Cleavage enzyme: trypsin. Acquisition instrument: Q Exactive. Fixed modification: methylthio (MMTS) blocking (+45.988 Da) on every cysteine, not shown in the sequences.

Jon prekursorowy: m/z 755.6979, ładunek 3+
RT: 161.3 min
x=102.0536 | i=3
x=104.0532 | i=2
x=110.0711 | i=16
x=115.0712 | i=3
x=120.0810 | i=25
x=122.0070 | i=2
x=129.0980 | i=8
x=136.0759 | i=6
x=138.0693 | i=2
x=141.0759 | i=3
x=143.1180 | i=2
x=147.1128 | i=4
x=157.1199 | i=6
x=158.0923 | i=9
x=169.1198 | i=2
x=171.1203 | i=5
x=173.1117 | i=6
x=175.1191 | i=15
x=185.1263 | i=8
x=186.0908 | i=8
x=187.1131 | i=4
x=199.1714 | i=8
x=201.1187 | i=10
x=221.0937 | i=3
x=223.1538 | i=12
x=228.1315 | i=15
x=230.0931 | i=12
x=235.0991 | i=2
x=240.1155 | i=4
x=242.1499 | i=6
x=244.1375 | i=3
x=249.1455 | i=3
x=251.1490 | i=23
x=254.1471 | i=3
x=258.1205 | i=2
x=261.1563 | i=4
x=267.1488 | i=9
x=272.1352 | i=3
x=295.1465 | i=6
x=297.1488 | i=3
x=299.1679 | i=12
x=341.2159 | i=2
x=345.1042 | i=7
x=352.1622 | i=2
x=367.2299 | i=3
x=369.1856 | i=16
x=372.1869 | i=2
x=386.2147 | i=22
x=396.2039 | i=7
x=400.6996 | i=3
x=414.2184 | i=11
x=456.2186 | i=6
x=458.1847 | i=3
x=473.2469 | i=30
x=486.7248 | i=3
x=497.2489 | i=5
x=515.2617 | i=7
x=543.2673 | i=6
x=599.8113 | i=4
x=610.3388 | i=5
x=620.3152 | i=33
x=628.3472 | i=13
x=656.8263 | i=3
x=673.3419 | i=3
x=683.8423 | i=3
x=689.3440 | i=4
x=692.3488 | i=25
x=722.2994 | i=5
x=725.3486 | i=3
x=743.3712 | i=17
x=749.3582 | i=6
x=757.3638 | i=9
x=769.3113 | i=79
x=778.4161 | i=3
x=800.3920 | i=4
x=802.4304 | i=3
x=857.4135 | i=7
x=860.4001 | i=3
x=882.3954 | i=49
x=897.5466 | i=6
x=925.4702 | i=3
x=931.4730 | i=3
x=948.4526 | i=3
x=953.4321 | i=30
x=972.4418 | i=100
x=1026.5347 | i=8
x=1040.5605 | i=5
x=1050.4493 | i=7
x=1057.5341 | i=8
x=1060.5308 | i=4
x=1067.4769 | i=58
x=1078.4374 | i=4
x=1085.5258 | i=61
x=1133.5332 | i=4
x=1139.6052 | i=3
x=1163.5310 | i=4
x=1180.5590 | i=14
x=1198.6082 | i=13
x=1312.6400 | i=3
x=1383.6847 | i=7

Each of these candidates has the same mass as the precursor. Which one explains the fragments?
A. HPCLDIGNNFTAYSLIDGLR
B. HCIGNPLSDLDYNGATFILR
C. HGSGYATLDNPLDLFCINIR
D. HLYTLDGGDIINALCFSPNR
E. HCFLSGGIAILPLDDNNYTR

The answer is D. Matching the b and y ions to the spectrum gives 2 for A, 1 for B, 1 for C, 26 for D and 1 for E.

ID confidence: 99%
Fragment assignments: imm H = 110.07, imm F = 120.08, imm Y = 136.08, y1-NH3 = 158.09, y1 = 175.12, internal-AL = 185.13, a2 = 223.15, b2 = 251.15, y2-NH3 = 272.14, internal-IIN = 341.22, internal-DGGD = 345.10, y3-NH3 = 369.19, b6++ = 372.19, y3 = 386.21, b3-H2O = 396.20, b7++ = 400.70, y4-NH3 = 456.22, y4 = 473.25, b9++ = 486.72, b4-H2O = 497.25, b4 = 515.26, b10++ = 543.27, b11++ = 599.81, b5-H2O = 610.34, y5 = 620.32, b5 = 628.35, b12++ = 656.83, b13++ = 692.35, b6 = 743.37, y6 = 769.31, b7 = 800.39, b8 = 857.41, y7 = 882.40, y8 = 953.43, b9 = 972.44, y9-NH3 = 1050.45, a10 = 1057.53, y9 = 1067.48, b10 = 1085.53, y10-NH3 = 1163.53, y10 = 1180.56, b11 = 1198.61, b13 = 1383.68